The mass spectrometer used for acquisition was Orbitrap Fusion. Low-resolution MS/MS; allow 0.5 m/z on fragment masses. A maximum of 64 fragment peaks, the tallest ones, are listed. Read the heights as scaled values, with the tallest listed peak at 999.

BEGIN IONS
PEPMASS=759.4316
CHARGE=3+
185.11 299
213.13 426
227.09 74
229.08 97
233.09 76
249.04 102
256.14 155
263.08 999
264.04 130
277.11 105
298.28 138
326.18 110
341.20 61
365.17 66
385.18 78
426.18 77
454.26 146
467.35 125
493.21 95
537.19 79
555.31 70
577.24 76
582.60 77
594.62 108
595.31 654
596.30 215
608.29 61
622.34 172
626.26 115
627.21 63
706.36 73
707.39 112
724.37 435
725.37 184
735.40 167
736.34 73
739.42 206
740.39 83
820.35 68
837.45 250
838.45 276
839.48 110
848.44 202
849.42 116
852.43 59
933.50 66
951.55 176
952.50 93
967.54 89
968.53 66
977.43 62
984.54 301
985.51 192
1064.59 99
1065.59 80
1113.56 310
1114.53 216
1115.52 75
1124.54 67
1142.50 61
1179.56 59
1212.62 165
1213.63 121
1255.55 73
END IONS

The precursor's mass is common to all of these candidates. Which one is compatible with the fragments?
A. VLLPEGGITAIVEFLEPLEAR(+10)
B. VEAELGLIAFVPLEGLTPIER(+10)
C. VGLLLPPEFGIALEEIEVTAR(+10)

A, sequence VLLPEGGITAIVEFLEPLEAR(+10). Totals of matched b and y ions: 15 for A, 5 for B and 4 for C.

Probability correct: 0.99
Fragment assignments: 185.11 (y1), 213.13 (b2), 256.14 (y2), 298.28 (a3 or y5^2), 326.18 (b3), 385.18 (y3), 467.35 (b10-H2O^2), 577.24 (y5-H2O), 582.60 (b12^2), 595.31 (y5), 596.30 (y5 isotope), 706.36 (y6-H2O), 707.39 (y6-NH3), 724.37 (y6), 725.37 (y6 isotope), 820.35 (y7-NH3), 837.45 (y7), 933.50 (b10-H2O), 951.55 (b10), 952.50 (b10 isotope), 984.54 (y8), 985.51 (y8 isotope), 1064.59 (b11), 1065.59 (b11 isotope), 1113.56 (y9), 1114.53 (y9 isotope), 1212.62 (y10), 1213.63 (y10 isotope)